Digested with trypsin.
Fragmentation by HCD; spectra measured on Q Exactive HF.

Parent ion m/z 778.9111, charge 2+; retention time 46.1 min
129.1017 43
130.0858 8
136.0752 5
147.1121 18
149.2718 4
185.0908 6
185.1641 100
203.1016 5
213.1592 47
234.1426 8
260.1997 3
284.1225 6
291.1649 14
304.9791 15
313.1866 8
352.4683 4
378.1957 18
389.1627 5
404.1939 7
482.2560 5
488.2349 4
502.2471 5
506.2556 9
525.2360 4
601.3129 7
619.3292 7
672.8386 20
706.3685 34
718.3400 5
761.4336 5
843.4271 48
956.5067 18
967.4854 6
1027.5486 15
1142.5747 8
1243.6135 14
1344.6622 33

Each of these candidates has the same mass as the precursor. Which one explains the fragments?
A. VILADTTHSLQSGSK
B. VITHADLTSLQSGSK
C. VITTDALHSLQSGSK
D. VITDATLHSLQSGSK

Answer C: VITTDALHSLQSGSK.

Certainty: 99%
Labelled peaks: 185.1641 a2, 843.4271 y8, 213.1592 b2, 129.1017 y1-18, 706.3685 y7, 1344.6622 y13, 672.8386 y13(2+), 147.1121 y1, 956.5067 y9, 378.1957 y4, 1027.5486 y10, 1243.6135 y12, 291.1649 y3, 506.2556 y5, 1142.5747 y11, 234.1426 y2, 130.0858 y1-17, 601.3129 b6, 619.3292 y6, 185.0908 TT-18 internal, 203.1016 TT internal, 389.1627 TTDA internal, 488.2349 y5-18